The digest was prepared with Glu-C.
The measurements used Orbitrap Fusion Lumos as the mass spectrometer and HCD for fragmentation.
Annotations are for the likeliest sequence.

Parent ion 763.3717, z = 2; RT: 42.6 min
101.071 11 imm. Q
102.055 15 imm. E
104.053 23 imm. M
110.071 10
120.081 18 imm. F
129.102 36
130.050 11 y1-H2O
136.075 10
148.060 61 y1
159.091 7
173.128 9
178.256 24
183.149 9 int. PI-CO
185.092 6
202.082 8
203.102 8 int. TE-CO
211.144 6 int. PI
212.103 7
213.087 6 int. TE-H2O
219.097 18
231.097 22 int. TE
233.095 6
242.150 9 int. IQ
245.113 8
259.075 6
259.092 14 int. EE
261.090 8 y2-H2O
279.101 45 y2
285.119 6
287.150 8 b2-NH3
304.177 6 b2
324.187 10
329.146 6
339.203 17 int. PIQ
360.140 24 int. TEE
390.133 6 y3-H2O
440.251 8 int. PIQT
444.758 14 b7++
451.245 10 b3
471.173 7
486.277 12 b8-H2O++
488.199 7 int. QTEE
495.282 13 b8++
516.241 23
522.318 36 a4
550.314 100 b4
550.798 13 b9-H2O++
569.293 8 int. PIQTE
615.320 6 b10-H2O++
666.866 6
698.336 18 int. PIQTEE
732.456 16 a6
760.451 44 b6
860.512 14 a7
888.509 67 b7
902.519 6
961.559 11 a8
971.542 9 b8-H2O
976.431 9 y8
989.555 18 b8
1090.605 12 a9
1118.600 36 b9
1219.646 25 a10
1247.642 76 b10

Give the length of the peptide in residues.
12 residues long.

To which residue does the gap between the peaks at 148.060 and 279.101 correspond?
Observed difference: 131.041. Matching residue: methionine (M). Residue mass: 131.040.

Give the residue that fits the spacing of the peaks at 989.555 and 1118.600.
Observed difference: 129.045. Matching residue: glutamate (E). Residue mass: 129.043.

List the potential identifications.
#1 FRFVPIQTEEME, almost certain, 99%

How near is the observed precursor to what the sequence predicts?
Referenced to the computed m/z of 763.3714, the error is +0.4 ppm.

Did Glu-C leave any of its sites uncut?
2, C-terminal to E9 and E10.

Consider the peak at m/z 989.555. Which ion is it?
The ion observed at m/z 989.555 is b8. It represents the first 8 residues (FRFVPIQT), charge 1+.